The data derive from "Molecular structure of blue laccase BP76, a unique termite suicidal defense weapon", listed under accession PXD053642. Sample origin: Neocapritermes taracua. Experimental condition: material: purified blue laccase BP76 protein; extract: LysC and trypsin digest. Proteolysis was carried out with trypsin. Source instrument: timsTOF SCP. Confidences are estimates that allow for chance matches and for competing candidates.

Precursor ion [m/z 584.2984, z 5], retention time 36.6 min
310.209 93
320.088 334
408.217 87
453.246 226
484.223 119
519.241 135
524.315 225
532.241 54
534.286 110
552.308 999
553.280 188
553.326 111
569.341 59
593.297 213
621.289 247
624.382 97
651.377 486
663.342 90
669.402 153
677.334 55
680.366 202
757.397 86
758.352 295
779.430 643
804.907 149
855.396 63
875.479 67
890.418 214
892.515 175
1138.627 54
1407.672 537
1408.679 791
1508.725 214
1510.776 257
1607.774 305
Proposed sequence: VPLGANVQIVM[+15.9949]GDVTPASDLHHPFHLH - 90%
Modified residues: oxidation on M11
Formula: C131H201N37O37S
From protein: Laccase BP76 (A0A0S3AND7)
Measured neutral mass: 2916.456 Da
Specificity: one end was not made by the enzyme
Stretches of unproven order: V1-L3, G4-N6, V10-M11, G12-D13, P16-P23, F24-H27
Annotated peaks:
310.209 93 b3
320.088 334 int. M[+15.9949]GD
408.217 87 none
453.246 226 none
484.223 119 none
519.241 135 int. HHPF
524.315 225 a6
532.241 54 none
534.286 110 none
552.308 999 b6
553.280 188 y4
553.326 111 none
569.341 59 none
593.297 213 none
621.289 247 int. PASDLH
624.382 97 none
651.377 486 b7
663.342 90 none
669.402 153 none
677.334 55 none
680.366 202 none
757.397 86 none
758.352 295 none
779.430 643 b8
804.907 149 none
855.396 63 none
875.479 67 b9-NH3
890.418 214 y16^2
892.515 175 b9
1138.627 54 b11
1407.672 537 y12
1408.679 791 y12 iso1
1508.725 214 y13
1510.776 257 b15
1607.774 305 y14